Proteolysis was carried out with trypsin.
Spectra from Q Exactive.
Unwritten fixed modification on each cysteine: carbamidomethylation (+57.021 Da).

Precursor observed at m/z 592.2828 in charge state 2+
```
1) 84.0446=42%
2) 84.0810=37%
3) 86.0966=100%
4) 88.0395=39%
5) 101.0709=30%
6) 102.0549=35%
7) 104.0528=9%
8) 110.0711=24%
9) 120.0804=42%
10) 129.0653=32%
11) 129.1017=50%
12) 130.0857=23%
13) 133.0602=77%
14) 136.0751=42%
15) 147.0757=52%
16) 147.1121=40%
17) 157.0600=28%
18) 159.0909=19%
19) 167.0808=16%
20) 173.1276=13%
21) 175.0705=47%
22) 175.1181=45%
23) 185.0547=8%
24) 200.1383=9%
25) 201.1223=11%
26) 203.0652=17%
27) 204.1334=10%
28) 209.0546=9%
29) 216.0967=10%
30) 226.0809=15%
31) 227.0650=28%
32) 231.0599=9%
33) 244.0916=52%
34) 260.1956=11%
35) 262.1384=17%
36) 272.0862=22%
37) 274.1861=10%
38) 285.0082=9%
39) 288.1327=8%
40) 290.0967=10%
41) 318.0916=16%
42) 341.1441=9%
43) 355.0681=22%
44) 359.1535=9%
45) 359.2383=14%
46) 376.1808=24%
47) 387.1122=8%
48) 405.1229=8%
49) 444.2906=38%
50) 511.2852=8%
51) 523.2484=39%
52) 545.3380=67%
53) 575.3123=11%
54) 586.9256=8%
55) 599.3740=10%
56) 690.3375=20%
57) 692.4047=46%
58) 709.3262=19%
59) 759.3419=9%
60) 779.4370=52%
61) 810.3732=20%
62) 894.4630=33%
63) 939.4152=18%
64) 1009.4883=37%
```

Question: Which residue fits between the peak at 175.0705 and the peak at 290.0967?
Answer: Observed 115.0262, residue mass 115.0269, matched to aspartate (D).

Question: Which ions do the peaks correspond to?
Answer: 175.1181 y1 +R, 274.1861 y2 +V, 444.2906 y4 +GL, 545.3380 y5 +T, 692.4047 y6 +F, 779.4370 y7 +S, 894.4630 y8 +D, 1009.4883 y9 +D, 175.0705 b2 +SS, 290.0967 b3 +D, 405.1229 b4 +D, 157.0600 b2-H2O, 272.0862 b3-H2O, 387.1122 b4-H2O, 147.0757 a2, 318.0916 internal SDD, 86.0966 Imm-L/I, 88.0395 Imm-D, 120.0804 Imm-F

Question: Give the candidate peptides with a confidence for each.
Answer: SSDDSFTGLVR [0.99]
Another precursor seems to contribute: DQETWFNDK [z=2] - 147.1121 y1, 244.0916 b2, 262.1384 y2, 376.1808 y3, 523.2484 y4, 709.3262 y5, 810.3732 y6, 939.4152 y7